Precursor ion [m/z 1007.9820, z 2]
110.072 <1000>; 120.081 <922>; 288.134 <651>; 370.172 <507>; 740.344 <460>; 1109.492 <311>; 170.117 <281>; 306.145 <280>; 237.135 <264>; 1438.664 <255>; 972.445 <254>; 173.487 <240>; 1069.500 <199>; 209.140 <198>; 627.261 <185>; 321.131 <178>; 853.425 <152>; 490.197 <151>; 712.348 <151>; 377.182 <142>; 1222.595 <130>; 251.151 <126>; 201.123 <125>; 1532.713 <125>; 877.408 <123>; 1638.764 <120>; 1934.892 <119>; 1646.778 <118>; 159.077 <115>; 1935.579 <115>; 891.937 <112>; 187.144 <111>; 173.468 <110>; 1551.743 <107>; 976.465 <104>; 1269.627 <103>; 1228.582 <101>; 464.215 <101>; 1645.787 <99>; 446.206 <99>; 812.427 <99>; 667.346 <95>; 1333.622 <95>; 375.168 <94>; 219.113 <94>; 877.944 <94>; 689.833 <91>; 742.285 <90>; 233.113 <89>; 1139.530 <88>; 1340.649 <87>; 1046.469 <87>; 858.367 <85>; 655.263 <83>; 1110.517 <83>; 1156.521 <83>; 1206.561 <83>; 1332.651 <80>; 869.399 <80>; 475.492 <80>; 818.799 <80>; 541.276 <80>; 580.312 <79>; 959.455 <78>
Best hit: GTFASLSELHC[Carbamidomethyl]DK[hydroxyisobutyryl]LHVD [fairly confident]
Chemical formula: C87H135N23O30S; Theoretical neutral mass: 2013.9466 Da; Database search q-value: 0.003; Observed mass: 2013.949 Da; Stretches of unproven order: G1-T2, S7-E8, D12-K13, V16-D17
Fragment annotation: 233.11 y2, 370.17 y3, 812.43 y6, 972.45 y7, 1109.49 y8, 1222.60 y9, 1438.66 y11, 1551.74 y12, 1638.76 y13, 159.08 b2, 306.15 b3, 377.18 b4, 464.22 b5, 1532.71 b13, 1645.79 b14, 891.94 b15(2+), 1333.62 y10-18, 288.13 b3-18, 446.21 b5-18, 201.12 SL internal, 209.14 HV-28 internal, 219.11 FA internal, 237.14 HV internal, 251.15 LH internal, 490.20 C[Carbamidomethyl]DK[hydroxyisobutyryl] internal, 580.31 DK[hydroxyisobutyryl]LH internal, 110.07 imm(H), 120.08 imm(F), 1646.78 b14+i

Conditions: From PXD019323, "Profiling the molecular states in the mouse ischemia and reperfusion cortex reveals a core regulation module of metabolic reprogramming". Organism(s): Mus musculus. Digestion protease: trypsin. Setup: Q Exactive Plus, HCD.